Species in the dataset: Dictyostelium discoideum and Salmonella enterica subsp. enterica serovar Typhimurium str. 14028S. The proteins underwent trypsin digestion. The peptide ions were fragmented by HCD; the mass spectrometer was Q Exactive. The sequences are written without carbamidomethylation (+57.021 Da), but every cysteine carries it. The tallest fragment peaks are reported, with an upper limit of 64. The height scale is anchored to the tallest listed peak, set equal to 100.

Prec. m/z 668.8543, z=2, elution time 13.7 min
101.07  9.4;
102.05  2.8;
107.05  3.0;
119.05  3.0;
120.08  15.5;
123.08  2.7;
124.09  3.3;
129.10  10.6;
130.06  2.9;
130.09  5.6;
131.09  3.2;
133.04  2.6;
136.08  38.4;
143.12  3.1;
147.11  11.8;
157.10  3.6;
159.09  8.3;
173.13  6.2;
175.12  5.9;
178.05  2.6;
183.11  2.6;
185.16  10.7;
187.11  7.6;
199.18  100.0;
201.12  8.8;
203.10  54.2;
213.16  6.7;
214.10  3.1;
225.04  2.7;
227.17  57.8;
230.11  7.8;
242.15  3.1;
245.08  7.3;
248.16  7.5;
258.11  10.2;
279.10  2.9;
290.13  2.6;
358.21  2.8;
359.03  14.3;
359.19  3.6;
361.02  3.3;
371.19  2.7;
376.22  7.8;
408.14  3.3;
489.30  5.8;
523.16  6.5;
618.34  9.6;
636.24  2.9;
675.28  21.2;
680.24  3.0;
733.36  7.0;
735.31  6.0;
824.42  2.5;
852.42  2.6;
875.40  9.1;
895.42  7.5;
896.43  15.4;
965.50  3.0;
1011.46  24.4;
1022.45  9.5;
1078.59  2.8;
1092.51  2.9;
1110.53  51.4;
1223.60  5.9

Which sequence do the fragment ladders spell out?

The neutral mass calculated from the precursor m/z 668.8543 and charge 2+ is 1335.694 Da.

In the y series, reading runs from the C-terminus and begins at water plus a proton (19.018):
y1 147.11: +128.09 = K
y2 248.16: +101.05 = T
y3 376.22: +128.06 = Q
y4 489.30: +113.08 = L/I
y5 618.34: +129.04 = E
y6 733.36: +115.02 = D
y7 896.43: +163.07 = Y
y8 1011.46: +115.03 = D
y9 1110.53: +99.07 = V
y10 1223.60: +113.07 = L/I
Intact peptide (MH+) less the final y ion: 113.10 = L/I

Match = IIVDYDELQTK, mass (calc.) = 1335.692 Da. The mass differences alone cannot distinguish L from I.

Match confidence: 99%
Peak annotations:
147.11  y1
248.16  y2
376.22  y3
489.30  y4
618.34  y5
733.36  y6
896.43  y7
1011.46  y8
1110.53  y9
1223.60  y10
227.17  b2
129.10  y1-H2O
130.09  y1-NH3
358.21  y3-H2O
359.19  y3-NH3
1092.51  y9-H2O
199.18  a2
185.16  internal-IV-CO
213.16  internal-IV
230.11  internal-QT
242.15  internal-LQ
245.08  internal-DE
279.10  internal-DY
371.19  internal-ELQ
408.14  internal-YDE
523.16  internal-DYDE
101.07  Imm-Q
102.05  Imm-E
136.08  Imm-Y